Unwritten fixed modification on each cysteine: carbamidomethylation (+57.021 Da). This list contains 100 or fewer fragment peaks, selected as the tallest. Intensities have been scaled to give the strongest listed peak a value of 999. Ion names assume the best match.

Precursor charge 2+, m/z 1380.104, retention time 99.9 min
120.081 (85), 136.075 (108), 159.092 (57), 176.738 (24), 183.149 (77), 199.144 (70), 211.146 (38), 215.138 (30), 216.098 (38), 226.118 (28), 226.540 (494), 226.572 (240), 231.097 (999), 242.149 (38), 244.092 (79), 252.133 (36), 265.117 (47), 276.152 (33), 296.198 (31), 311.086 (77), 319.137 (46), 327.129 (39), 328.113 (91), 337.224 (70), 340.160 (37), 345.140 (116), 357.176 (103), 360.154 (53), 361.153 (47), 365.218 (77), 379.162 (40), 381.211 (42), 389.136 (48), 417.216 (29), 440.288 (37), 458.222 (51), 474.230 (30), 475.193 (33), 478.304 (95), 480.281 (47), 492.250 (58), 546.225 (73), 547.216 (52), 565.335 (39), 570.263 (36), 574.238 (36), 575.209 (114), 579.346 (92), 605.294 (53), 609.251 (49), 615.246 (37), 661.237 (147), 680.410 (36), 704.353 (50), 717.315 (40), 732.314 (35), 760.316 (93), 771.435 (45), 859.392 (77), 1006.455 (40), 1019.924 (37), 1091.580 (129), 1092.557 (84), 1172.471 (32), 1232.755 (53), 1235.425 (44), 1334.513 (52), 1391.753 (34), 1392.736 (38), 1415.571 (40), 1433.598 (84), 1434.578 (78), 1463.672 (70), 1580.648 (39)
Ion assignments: 231.097 y2, 345.140 y3, 609.251 y5, 575.209 b5, 1334.513 b12, 1580.648 b14, 327.129 y3-H2O, 328.113 y3-NH3, 1415.571 b13-H2O, 361.153 a3, 547.216 a5, 357.176 internal LNE, 360.154 internal PFD, 379.162 internal YTN, 458.222 internal TLNE, 120.081 imm. F, 136.075 imm. Y, 159.092 imm. W
Hits:
1. WSDGEPFDADDVVFTLNEIYTNPD, probability 0.90
Modified residues: none; Chemical formula: C124H171N27O45; Theoretical neutral mass: 2758.1922 Da; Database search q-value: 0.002; Protein: Peptide ABC transporter substrate-binding protein (CBS1_06675, A0ABX5QSF3); Position in protein: 110-133; Order taken from the database: W1-E5, P6-V12, V13-F14, T15-I19, Y20-T21, P23-D24

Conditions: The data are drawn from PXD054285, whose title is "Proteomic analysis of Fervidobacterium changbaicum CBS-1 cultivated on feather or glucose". The origin of the sample is Fervidobacterium changbaicum. The sample: strain: CBS-1; genome: CP026721. Proteins were digested with trypsin. The mass spectrometer used for acquisition was Orbitrap Exploris 480.